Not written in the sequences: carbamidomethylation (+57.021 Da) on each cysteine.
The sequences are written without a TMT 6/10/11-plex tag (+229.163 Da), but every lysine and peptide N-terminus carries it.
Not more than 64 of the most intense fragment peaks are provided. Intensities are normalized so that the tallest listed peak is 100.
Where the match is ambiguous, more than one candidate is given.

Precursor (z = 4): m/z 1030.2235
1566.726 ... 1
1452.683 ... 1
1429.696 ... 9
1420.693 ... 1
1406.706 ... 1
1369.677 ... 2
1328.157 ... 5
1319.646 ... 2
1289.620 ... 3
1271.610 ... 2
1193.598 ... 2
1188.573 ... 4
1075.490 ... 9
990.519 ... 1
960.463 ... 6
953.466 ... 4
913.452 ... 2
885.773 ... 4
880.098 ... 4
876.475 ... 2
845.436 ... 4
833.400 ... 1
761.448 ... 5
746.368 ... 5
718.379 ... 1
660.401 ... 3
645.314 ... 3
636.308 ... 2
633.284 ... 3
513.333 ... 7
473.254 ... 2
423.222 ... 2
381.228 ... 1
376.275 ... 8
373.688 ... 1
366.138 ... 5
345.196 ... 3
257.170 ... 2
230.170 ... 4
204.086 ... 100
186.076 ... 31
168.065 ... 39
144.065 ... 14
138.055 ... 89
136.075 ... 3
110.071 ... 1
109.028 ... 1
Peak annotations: [(376.28, "y1 +K"), (513.33, "y2 +H"), (257.17, "y2^2"), (660.40, "y3 +F"), (761.45, "y4 +T"), (381.23, "y4^2"), (876.48, "y5 +D"), (990.52, "y6 +N"), (345.20, "b1 +D"), (473.25, "b2 +Q"), (633.28, "b3 +C"), (746.37, "b4 +I"), (845.44, "b5 +V"), (960.46, "b6 +D"), (1075.49, "b7 +D"), (1188.57, "b8 +I"), (1289.62, "b9 +T"), (1452.68, "b10 +Y"), (1566.73, "b11 +N"), (1271.61, "b9-H2O"), (138.06, "oxonium HexNAc fragment"), (144.07, "oxonium HexNAc fragment"), (168.07, "oxonium HexNAc-2H2O"), (186.08, "oxonium HexNAc-H2O"), (204.09, "oxonium HexNAc"), (366.14, "oxonium HexHexNAc"), (885.77, "Y0^3"), (953.47, "Y1^3"), (1328.16, "Y0^2"), (1429.70, "Y1^2"), (110.07, "H immonium"), (136.08, "Y immonium"), (230.17, "intact tag")]
Peptide: DQCIVDDITYNVN[+1460.5288]DTFHK with an M+2 precursor (prob. 0.90)
Modified residues: an N-glycan of composition HexNAc4Hex4 on N13 | Elemental formula: C166[13C]8H273N31[15N]2O78S | Backbone bonds with an ion: 17 of 17 | From protein: Fibronectin (Fn1, P11276) | Taxon: Mus musculus | Residues the ladder does not order: none

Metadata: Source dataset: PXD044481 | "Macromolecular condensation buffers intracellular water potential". Organism of origin: Mus musculus. Recorded for this sample: material: primary lung fibroblasts; tmt channels: control, hypoosmotic, hyperosmotic, low temperature, high temperature (duplicates) mixed in one run. Proteins were subjected to digestion with trypsin. Setup: Q Exactive, HCD.